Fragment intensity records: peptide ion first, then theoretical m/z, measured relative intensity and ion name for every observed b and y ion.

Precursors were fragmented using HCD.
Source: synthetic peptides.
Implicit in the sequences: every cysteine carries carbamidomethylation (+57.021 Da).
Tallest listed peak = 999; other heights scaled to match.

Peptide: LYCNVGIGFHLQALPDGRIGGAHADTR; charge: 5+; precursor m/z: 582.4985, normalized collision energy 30
276.167;999 [y2]
661.832;910 [y13++]
753.730;816 [y22+++]
555.792;622 [y11++]
370.864;549 [y11+++]
697.028;419 [y20+++]
583.311;365 [y17+++]
817.922;274 [y16++]
753.892;252 [y15++]
786.752;250 [y23+++]
874.464;212 [y17++]
277.155;190 [b2]
441.557;184 [y13+++]
734.722;160 [y21+++]
628.998;158 [y18+++]
718.374;147 [y14++]
462.231;129 [y4]
437.185;98 [b3]
650.297;71 [b5]
824.767;70 [y24+++]
613.305;65 [y12++]
942.993;60 [y18++]
175.119;59 [y1]
678.021;44 [y19+++]
599.290;41 [y5]
300.148;39 [y5++]
1045.038;38 [y20++]
391.194;37 [y3]
878.440;37 [b25+++]
816.418;19 [b23+++]
527.281;19 [y10++]
897.454;18 [y9]
637.821;17 [b11++]
820.402;16 [b7]
545.617;15 [y16+++]
479.252;15 [y14+++]
449.230;10 [y9++]

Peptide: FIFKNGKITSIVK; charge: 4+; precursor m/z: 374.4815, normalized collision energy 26
147.113;999 [y1]
412.255;636 [y11+++]
246.181;457 [y2]
617.880;323 [y11++]
261.160;217 [b2]
449.950;205 [y12+++]
480.298;184 [y9++]
544.345;169 [y10++]
547.345;161 [y5]
446.297;149 [y4]
536.323;99 [b4]
330.718;96 [y6++]
359.265;89 [y3]
423.276;85 [y8++]

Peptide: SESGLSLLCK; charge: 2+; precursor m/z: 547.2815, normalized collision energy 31
877.481;999 [y8]
217.082;782 [b2]
620.344;478 [y5]
307.143;328 [y2]
790.449;309 [y7]
420.228;203 [y3]
147.113;169 [y1]
533.312;135 [y4]
733.428;134 [y6]
304.114;95 [b3]
361.135;49 [b4]
474.219;37 [b5]
439.244;36 [y8++]
674.336;17 [b7]

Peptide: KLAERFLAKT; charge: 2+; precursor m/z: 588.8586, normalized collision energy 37
929.557;999 [b8]
935.531;700 [y8]
1048.615;509 [y9]
858.520;211 [b7]
248.160;191 [y2]
529.329;180 [b9++]
745.436;147 [b6]
864.494;100 [y7]
1057.652;69 [b9]
735.451;67 [y6]
598.367;63 [b5]
242.186;62 [b2]
120.066;60 [y1]
319.198;49 [y3]
465.282;47 [b8++]
313.223;29 [b3]
429.763;23 [b7++]
524.811;16 [y9++]
442.266;13 [b4]

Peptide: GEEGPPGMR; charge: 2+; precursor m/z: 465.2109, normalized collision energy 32
614.308;999 [y6]
187.071;703 [b2]
743.350;597 [y7]
557.286;580 [y5]
460.234;535 [y4]
279.147;415 [y5++]
363.181;303 [y3]
175.119;121 [y1]
316.114;46 [b3]
306.159;27 [y2]
230.620;23 [y4++]
307.658;21 [y6++]
373.135;21 [b4]
567.241;3 [b6]

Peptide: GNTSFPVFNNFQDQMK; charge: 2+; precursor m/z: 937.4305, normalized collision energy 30
1367.641;999 [y11]
684.324;342 [y11++]
1171.520;294 [y9]
1024.452;130 [y8]
757.858;117 [y12++]
910.409;88 [y7]
273.119;68 [b3]
521.239;65 [y4]
796.366;61 [y6]
1270.589;61 [y10]
908.920;58 [y15++]
1514.710;55 [y12]
649.297;54 [y5]
507.220;47 [b5]
172.072;46 [b2]
360.151;42 [b4]
801.375;35 [y13++]
278.153;20 [y2]
1601.742;15 [y13]
406.212;14 [y3]

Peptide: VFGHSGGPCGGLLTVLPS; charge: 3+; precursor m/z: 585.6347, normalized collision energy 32
203.103;999 [y2]
1126.510;150 [b12]
1013.426;107 [b11]
316.187;81 [y3]
642.299;77 [b7]
563.759;54 [b12++]
507.217;45 [b11++]
528.257;45 [b5]
441.224;39 [b4]
585.278;32 [b6]
450.195;24 [b9++]
899.383;21 [b9]
620.301;18 [b13++]
1239.594;17 [b13]
247.144;16 [b2]
776.901;16 [b16++]

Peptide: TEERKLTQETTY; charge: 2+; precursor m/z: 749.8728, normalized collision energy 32
283.129;999 [y2]
1115.569;779 [b9]
986.527;673 [b8]
608.812;663 [b10++]
757.420;658 [b6]
231.098;621 [b2]
858.468;519 [b7]
659.336;479 [b11++]
182.081;450 [y1]
644.336;410 [b5]
558.288;404 [b9++]
516.241;298 [b4]
1216.617;267 [b10]
493.767;227 [b8++]
634.828;190 [y10++]
384.177;129 [y3]
360.140;98 [b3]
429.738;82 [b7++]
1268.648;74 [y10]
570.306;59 [y9++]
1139.605;47 [y9]
699.349;36 [y11++]
742.325;32 [y6]
983.504;32 [y8]
1317.664;31 [b11]
379.214;25 [b6++]